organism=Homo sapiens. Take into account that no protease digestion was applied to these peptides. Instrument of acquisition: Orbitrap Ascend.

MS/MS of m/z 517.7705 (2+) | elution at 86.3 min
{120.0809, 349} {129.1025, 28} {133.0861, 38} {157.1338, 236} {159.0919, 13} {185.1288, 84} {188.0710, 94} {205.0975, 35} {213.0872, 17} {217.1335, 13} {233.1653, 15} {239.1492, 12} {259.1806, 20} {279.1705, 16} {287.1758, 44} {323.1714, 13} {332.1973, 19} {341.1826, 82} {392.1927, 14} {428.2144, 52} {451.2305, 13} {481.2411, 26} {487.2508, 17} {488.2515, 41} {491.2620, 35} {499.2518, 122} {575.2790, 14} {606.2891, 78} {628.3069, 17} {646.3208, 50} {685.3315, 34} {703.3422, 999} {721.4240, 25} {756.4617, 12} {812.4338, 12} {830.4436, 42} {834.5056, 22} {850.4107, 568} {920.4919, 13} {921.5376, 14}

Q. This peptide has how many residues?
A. It contains 9 residues.

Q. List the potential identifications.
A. ALFPDKSAW (confidence 0.99)

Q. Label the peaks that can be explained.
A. 703.3422 (y6), 850.4107 (y7), 120.0809 (immonium F), 157.1338 (a2), 499.2518 (int(PDKSA)), 185.1288 (b2), 341.1826 (int(PDK)), 606.2891 (y5), 428.2144 (int(PDKS)), 830.4436 (b8), 488.2515 (int(FPDK)), 491.2620 (y4), 205.0975 (y1), 685.3315 (y6-H2O), 332.1973 (b3), 213.0872 (int(PD)), 159.0919 (immonium W), 812.4338 (b8-H2O)

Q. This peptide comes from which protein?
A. Neuroblastoma suppressor of tumorigenicity 1 (NBL1, P41271), residues 26 to 34.

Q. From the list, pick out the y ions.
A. y1, y4, y5, y6 and y7.

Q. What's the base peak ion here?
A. m/z: 703.3422 | Ion: y6 | Description: the last 6 residues (PDKSAW), charge 1+